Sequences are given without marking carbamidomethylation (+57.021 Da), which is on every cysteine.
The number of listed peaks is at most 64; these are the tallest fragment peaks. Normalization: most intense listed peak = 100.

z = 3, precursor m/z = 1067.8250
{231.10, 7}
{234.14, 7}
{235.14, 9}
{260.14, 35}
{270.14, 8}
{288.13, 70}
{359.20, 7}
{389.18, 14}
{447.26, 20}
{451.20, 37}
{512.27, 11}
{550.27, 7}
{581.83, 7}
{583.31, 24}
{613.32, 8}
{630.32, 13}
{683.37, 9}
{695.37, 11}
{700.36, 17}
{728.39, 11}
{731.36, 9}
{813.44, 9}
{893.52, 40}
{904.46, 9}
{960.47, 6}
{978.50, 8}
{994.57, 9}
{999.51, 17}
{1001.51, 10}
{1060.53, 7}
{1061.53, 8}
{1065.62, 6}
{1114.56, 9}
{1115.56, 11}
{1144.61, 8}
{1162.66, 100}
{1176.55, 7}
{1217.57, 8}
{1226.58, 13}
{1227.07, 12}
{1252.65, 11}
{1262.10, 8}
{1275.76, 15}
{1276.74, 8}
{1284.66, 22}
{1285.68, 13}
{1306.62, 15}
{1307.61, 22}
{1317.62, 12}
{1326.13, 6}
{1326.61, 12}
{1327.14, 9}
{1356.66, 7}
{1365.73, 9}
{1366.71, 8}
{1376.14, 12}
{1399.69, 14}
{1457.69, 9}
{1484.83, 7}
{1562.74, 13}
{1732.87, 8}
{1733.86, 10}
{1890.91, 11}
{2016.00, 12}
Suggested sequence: TWYVQATCATQ[+0.9840]GTGLYDGLDWLSHELSK (prob. 0.55); alternatively TWYVQ[+0.9840]ATCATQGTGLYDGLDWLSHELSK (prob. 0.40)
Protein match: ADP-ribosylation factor 5 (ARF5, P84085); Protein's organism: Homo sapiens; Precursor neutral mass: 3200.453 Da
Peak assignments (best match): 288.13 = b2 | 451.20 = b3 | 260.14 = a2 | 1284.66 = y11 | 999.51 = y8 | 700.36 = y6 | 1399.69 = y12 | 1562.74 = y13 | 1227.07 = y22++ | 1376.14 = y25++ | 1326.61 = y24++ | 1317.62 = y24-H2O++ | 1890.91 = y17 | 1115.56 = y9 iso1 | 1733.86 = y15 iso1 | 731.36 = b6-H2O | 1457.69 = y26++ | 1114.56 = y9 | 813.44 = y7 | 1732.87 = y15 | 613.32 = y5 | 550.27 = b4 | 1176.55 = y21++ | 234.14 = y2

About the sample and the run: The origin of the sample is Homo sapiens. Protease used: trypsin. Precursor fragmentation: HCD.